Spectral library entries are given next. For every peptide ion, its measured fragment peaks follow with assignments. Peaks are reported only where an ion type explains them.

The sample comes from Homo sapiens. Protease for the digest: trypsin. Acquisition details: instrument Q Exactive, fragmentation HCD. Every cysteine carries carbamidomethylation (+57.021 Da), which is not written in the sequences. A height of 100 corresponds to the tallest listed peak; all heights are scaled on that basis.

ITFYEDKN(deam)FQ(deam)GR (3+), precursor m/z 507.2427
136.076 100 imm(Y) | 175.119 23 y1 | 187.144 68 a2 | 197.129 16 b2-H2O |
215.139 32 b2 | 221.129 73 int(TF-CO) | 232.140 30 y2 | 244.129 26 int(DK) |
249.123 37 int(TF) | 265.118 22 int(YE-CO) | 283.144 69 int(FY-CO) | 293.113 16 int(YE) |
311.140 22 int(FY) | 361.183 22 y3 | 376.191 16 y6++ | 412.187 7 int(TFY) |
433.704 23 y7++ | 489.219 24 y8-H2O++ | 498.225 16 y8++ | 579.757 38 y9++ |
623.278 88 y5 | 653.290 29 y10++ | 703.819 22 y11++ | 751.374 41 y6 |
866.401 57 y7 | 977.434 8 y8-H2O | 995.445 37 y8 | 1158.506 20 y9
Match confidence: probable, 95%

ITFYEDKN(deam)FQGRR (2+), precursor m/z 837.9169
136.075 8 imm(Y) | 175.119 54 y1 | 187.145 10 a2 | 197.128 10 b2-H2O |
215.139 13 b2 | 344.197 25 b3-H2O | 389.701 19 y6++ | 445.238 8 y7-NH3++ |
453.749 100 y7++ | 511.262 17 y8++ | 646.343 8 y5-NH3 | 648.806 7 y10-NH3++ |
663.368 32 y5 | 730.852 7 y11++ | 731.351 7 y11++ isotope | 761.374 11 y6-NH3 |
778.392 15 y6 | 781.373 13 y12++ | 828.912 25 prec-H2O++ | 829.406 32 prec-NH3++ |
889.471 9 y7-NH3 | 906.491 21 y7 | 1012.460 12 b8 | 1133.540 7 y9-NH3
Match confidence: confident, 99%

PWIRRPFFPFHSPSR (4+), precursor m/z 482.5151
159.092 10 imm(W) | 175.119 48 y1 | 245.126 10 y2-NH3 | 262.151 11 y2 |
283.146 16 y5-H2O++ | 284.139 10 b2 | 359.203 72 y3 | 446.236 87 y4 |
477.281 11 b7++ | 478.009 63 prec-H2O++++ | 478.259 79 prec-NH3++++ | 550.811 56 b8++ |
583.294 20 y5 | 599.336 25 b9++ | 672.872 100 b10++
Match confidence: confident, 99%

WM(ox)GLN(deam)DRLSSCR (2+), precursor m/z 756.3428
159.092 8 imm(W) | 175.119 11 y1 | 270.124 3 b2-CH4SO | 334.122 3 b2 |
389.703 14 y6++ | 438.212 3 y7-H2O++ | 438.706 4 y7-NH3++ | 447.217 51 y7++ |
496.221 2 y8-NH3++ | 504.730 8 y8++ | 509.214 2 y4 | 589.783 6 y10++ |
619.259 2 b5 | 622.299 4 y5 | 724.343 100 prec-CH4SO++ | 747.338 5 prec-H2O++ |
778.398 3 y6 | 875.413 2 y7-H2O | 893.425 4 y7 | 1161.541 3 y10-NH3
Match confidence: confident, 98%